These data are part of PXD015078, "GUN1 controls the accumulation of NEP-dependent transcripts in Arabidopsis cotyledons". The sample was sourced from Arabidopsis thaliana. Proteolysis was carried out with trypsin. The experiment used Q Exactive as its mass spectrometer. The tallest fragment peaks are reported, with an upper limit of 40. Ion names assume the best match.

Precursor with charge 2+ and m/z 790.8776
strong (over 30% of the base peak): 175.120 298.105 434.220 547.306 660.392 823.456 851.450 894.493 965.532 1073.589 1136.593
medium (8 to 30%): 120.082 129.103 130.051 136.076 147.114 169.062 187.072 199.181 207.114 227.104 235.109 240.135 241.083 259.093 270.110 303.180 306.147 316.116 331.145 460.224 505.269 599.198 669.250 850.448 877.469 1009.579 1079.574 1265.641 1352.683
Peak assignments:
| m/z | ion |
|---|---|
| 175.12 | y1 +R |
| 303.18 | y2 +Q |
| 434.22 | y3 +M |
| 547.31 | y4 +L |
| 660.39 | y5 +I |
| 823.46 | y6 +Y |
| 894.49 | y7 +A |
| 965.53 | y8 +A |
| 1079.57 | y9 +N |
| 1136.59 | y10 +G |
| 1265.64 | y11 +E |
| 187.07 | b2 +EG |
| 316.12 | b3 +E |
| 877.47 | y7-NH3 |
| 169.06 | b2-H2O |
| 298.11 | b3-H2O |
| 599.20 | b6-NH3 |
| 669.25 | b7-H2O |
| 207.11 | int. AY-CO |
| 235.11 | int. AY |
| 241.08 | int. EE-H2O |
| 259.09 | int. EE |
| 306.15 | int. AAY |
| 136.08 | Y immonium |
Call: EGEEGNAAYILMQR, probability 0.99
Monoisotopic mass: 1579.7301 Da
Share of listed intensity explained: 74%
Bond coverage: 12 of 13
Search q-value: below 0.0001
Precursor neutral mass: 1579.741 Da
Stretches of unproven order: E1-G2